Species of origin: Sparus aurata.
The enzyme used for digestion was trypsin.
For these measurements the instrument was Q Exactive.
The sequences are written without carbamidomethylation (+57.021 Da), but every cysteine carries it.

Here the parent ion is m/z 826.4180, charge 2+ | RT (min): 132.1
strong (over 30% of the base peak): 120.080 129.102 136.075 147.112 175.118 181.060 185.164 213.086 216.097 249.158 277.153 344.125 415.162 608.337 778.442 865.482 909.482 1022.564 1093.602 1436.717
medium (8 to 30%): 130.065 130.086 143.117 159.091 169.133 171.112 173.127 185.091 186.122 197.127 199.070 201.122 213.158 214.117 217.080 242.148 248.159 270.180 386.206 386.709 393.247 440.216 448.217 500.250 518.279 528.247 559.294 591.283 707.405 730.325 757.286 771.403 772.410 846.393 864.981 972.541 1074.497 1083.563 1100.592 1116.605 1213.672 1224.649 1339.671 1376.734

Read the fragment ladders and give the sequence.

The precursor ion at m/z 826.4180 carries charge 2+, so its neutral mass is 1650.821 Da.

Starting from water plus a proton (19.018), the y series reads from the C-terminus:
y1 147.112: +128.094 = K
y3 393.247: +246.135 = a gap that may be F + V (this step gives no order)
y5 608.337: +215.090 = a gap that may be N + T, or Q + S (this step gives no order)
y6 707.405: +99.068 = V
y7 778.442: +71.037 = A
y8 909.482: +131.040 = M
y9 1022.564: +113.082 = L/I
y10 1093.602: +71.038 = A
y11 1224.649: +131.047 = M
y12 1339.671: +115.022 = D
y13 1436.717: +97.046 = P
Mass difference, last y ion to MH+: 215.11 = a gap that may be K + S (this step gives no order)

What the steps support is <gap 215.11>PDMALMAV<gap 215.090><gap 246.135>K; they leave the rest open. L stands for leucine or isoleucine, which have the same mass.

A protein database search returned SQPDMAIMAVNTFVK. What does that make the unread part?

SQ accounts for the 215.11 gap (calc. 215.091).
NT accounts for the 215.090 gap (calc. 215.091).
FV accounts for the 246.135 gap (calc. 246.137).
Whole peptide: calculated 1650.811 Da, measured 1650.821.

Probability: 90%
Interpreted peaks: Imm-F = 120.080, y1-H2O = 129.102, y1-NH3 = 130.086, y1 = 147.112, b2-NH3 = 199.070, b2 = 216.097, int PDM = 344.125, y3 = 393.247, int PDMA = 415.162, int PDMAI = 528.247, y5 = 608.337, y6 = 707.405, y7 = 778.442, y8 = 909.482, y9 = 1022.564, y10 = 1093.602, y11 = 1224.649, y12 = 1339.671, y13 = 1436.717
Likely interfering peptide: YLYLQNNLIEEIK [z=2] - b2 = 277.153, b3 = 440.216, y4 = 518.279, y9 = 1100.592, y10 = 1213.672, y11 = 1376.734